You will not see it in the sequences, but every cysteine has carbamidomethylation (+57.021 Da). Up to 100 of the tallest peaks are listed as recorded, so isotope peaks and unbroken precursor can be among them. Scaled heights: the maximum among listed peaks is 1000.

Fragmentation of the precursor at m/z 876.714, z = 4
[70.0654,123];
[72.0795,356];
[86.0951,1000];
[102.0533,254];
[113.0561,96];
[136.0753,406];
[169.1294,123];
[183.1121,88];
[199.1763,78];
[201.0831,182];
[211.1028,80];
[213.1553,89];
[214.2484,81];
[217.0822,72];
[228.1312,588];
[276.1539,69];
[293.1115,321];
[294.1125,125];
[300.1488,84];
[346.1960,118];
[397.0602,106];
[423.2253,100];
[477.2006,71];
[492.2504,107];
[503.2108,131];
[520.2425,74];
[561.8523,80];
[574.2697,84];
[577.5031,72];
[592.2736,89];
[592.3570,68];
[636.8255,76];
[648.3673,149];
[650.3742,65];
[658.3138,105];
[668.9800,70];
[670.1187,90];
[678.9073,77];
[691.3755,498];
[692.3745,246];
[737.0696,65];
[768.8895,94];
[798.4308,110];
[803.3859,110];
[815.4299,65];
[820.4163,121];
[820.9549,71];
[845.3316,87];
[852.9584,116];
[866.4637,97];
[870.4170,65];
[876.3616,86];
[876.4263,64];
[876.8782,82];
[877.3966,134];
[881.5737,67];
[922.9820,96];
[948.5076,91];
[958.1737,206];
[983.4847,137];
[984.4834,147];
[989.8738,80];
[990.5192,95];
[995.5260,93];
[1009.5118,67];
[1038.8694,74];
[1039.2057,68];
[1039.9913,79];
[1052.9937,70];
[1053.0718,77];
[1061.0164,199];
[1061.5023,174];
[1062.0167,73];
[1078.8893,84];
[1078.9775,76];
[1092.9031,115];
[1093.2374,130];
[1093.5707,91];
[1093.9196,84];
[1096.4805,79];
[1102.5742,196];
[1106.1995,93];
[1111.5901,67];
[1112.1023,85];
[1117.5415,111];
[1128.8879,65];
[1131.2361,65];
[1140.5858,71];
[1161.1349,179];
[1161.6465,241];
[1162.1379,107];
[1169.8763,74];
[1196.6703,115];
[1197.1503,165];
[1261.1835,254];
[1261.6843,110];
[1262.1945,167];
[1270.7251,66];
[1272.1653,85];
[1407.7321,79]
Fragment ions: 70.0654: imm. P, 72.0795: imm. V, 86.0951: imm. L/I, 102.0533: imm. E, 136.0753: imm. Y, 211.1028: b2-NH3+, 217.0822: int. TD, 228.1312: b2+, 276.1539: y2+, 293.1115: int. YE, 294.1125: int. YE M+1, 346.1960: y5++, 423.2253: y3+, 492.2504: y7++, 503.2108: b4-NH3+, 520.2425: b4+, 574.2697: y14+++, 592.2736: y9++, 691.3755: y5+, 692.3745: y5+ M+1, 803.3859: y13++, 815.4299: b7-H2O+, 820.4163: y6+, 983.4847: y7+, 984.4834: y7+ M+1, 995.5260: y26+++, 1053.0718: b19-H2O++, 1061.0164: y18++, 1092.9031: y28+++, 1093.2374: y28+++ M+1, 1093.5707: y28+++ M+2, 1111.5901: b20++, 1117.5415: y19++, 1161.1349: b21++, 1161.6465: b21++ M+1, 1162.1379: b21++ M+2, 1196.6703: b22++, 1261.1835: b23++, 1261.6843: b23++ M+1, 1262.1945: b23++ M+2, 1270.7251: b11+, 1272.1653: y22++
Call: LNYELTVKPVILGLETDHSVVAEYEPK[Carbamyl]FEK, 0.85
Modifications: carbamylation on K27
Chemical formula: C161H251N37O50
Matched intensity: 59%
Cleavages seen: 15 of 29
Observed mass: 3502.827 Da
Order not shown by the fragments: L1-N2, Y3-E4, L5-K8, P9-I11, G13-T16, H18-V20, P26-K27, E29-K30

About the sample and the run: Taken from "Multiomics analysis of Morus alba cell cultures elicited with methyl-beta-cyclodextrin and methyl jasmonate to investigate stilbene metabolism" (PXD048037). Sample from Morus alba. Sample details: material: suspension culture cells; extract: total protein, phenol extraction, tryptic digest. Peptides were generated by digestion with trypsin. Data were collected with CID fragmentation on 6550 iFunnel Q-TOF LC/MS.